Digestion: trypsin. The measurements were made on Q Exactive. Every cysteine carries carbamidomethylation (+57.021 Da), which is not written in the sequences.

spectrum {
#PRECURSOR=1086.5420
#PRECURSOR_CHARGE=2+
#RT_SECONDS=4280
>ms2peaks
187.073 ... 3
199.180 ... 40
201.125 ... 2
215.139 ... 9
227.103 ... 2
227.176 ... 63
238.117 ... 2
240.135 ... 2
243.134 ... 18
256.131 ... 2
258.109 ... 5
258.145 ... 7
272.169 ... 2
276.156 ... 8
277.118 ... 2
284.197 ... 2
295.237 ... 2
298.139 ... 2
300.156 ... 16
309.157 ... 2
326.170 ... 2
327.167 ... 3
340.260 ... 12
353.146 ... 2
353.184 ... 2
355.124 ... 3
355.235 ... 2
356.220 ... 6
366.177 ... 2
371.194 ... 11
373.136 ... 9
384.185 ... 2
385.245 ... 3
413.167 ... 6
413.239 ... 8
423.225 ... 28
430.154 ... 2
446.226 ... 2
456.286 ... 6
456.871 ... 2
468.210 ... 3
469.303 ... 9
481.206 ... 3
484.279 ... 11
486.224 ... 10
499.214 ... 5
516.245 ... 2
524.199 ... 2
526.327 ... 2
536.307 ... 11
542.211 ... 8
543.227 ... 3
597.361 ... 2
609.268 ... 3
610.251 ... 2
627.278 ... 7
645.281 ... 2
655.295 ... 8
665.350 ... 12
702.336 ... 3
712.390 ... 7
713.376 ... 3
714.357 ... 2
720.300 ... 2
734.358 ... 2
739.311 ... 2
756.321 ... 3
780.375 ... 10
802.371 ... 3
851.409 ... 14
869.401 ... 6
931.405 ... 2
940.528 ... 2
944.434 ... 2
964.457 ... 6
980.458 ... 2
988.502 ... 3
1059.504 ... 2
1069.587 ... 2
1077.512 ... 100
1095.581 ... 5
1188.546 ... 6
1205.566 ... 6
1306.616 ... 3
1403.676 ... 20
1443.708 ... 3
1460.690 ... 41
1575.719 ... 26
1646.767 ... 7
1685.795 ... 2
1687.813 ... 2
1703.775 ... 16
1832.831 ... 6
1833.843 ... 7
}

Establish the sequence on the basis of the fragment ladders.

For the precursor at m/z 1086.5420 in charge state 2+, the neutral mass is 2171.069 Da.

The y series goes from the C-terminus, and its starting value is water plus a proton (19.018):
y2 276.156: +257.138 = a gap that could be E + K, or R + T
y3 423.225: +147.069 = F
y4 536.307: +113.082 = L/I
y5 665.350: +129.043 = E
y6 780.375: +115.025 = D
y7 851.409: +71.034 = A
y8 980.458: +129.049 = E
y9 1077.512: +97.054 = P
y10 1205.566: +128.054 = Q
y11 1306.616: +101.050 = T
y12 1403.676: +97.060 = P
y13 1460.690: +57.014 = G
y14 1575.719: +115.029 = a mass that would fit D
y15 1646.767: +71.048 = A
y16 1703.775: +57.008 = G
y17 1832.831: +129.056 = E
Taking the last y ion from MH+ leaves 339.25 = an unresolved gap

b ions, from the N-terminus, starting at a proton (1.007):
b2 227.176: +226.169 = a mass that would fit L/I + L/I
b3 340.260: +113.084 = L/I
b4 469.303: +129.043 = E
b5 526.327: +57.024 = G
b6 597.361: +71.034 = A
b7 712.390: +115.029 = a mass that would fit D
b(n) 1095.581: +383.191 = an unresolved gap

Combined: (226.169 Da)LEGA(115.029 Da)GPTQPEADELF(257.138 Da). These steps give only the mass of each gap. Mass does not tell L from I, so L stands for either.

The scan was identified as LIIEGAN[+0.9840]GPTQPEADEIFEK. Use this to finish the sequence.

LI accounts for the 226.169 gap (calc. 226.168).
N[+0.9840] accounts for the 115.029 gap (calc. 115.027).
EK accounts for the 257.138 gap (calc. 257.138).
Peptide mass: 2171.063 Da (calculated).

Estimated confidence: 99%
What each peak is:
187.073,int. EG
199.180,a2
215.139,int. IE-CO
227.103,int. PE
227.176,b2
238.117,int. GPT-H2O
243.134,int. IE
256.131,int. GPT
258.109,int. EGA
258.145,y2-H2O
276.156,y2
277.118,int. FE
298.139,int. PEA
300.156,int. IEG
309.157,int. PTQ-H2O
327.167,int. PTQ
340.260,b3
356.220,int. IIE
371.194,int. IEGA
373.136,int. EGAN[+0.9840]
384.185,int. GPTQ
413.167,int. PEAD
413.239,int. IIEG
423.225,y3
469.303,b4
526.327,b5
536.307,y4
542.211,int. PEADE
597.361,b6
655.295,int. PEADEI
665.350,y5
702.336,y12^2+
712.390,b7
780.375,y6
851.409,y7
964.457,y18-H2O^2+
980.458,y8
1059.504,y9-H2O
1077.512,y9
1095.581,b11
1188.546,y10-NH3
1205.566,y10
1306.616,y11
1403.676,y12
1460.690,y13
1575.719,y14
1646.767,y15
1703.775,y16
1832.831,y17
1833.843,y17 iso1